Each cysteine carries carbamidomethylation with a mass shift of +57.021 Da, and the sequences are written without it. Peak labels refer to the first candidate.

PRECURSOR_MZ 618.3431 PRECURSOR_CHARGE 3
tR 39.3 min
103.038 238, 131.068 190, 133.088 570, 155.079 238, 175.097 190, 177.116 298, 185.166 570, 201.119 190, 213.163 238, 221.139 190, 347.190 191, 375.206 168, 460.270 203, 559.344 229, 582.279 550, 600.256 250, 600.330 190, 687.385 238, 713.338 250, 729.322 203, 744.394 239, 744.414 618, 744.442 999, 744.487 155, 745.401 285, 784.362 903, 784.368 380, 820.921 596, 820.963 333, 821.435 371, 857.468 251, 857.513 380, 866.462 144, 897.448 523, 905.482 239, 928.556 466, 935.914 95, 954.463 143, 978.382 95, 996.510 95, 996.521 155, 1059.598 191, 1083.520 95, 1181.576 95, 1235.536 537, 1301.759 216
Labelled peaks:
- y7, 744.414
- y17++, 820.921
- a2, 185.166
- y9, 928.556
- y8, 857.513
- b2, 213.163
- y5, 559.344
- y4, 460.270
- y3, 347.190
- y10, 1059.598
- b11, 996.521
Proposed peptide: LVPGGGAIEMALGQVLAEK - 90%
Molecular formula: C82H141N21O25S | Explained intensity: 27% | Backbone bonds with an ion: 8 of 18 | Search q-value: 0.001 | Precursor neutral mass: 1852.007 Da | Stretches of unproven order: L1-V2, P3-E9, G13-Q14, A17-K19

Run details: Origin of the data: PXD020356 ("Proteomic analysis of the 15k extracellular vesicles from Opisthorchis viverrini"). Sample organism: Opisthorchis viverrini. Sample details: material: extracellular vesicles pelleting at 15,000 g (microvesicles); extract: EV cargo (luminal) proteins. enzyme=trypsin. The instrument was TripleTOF 6600.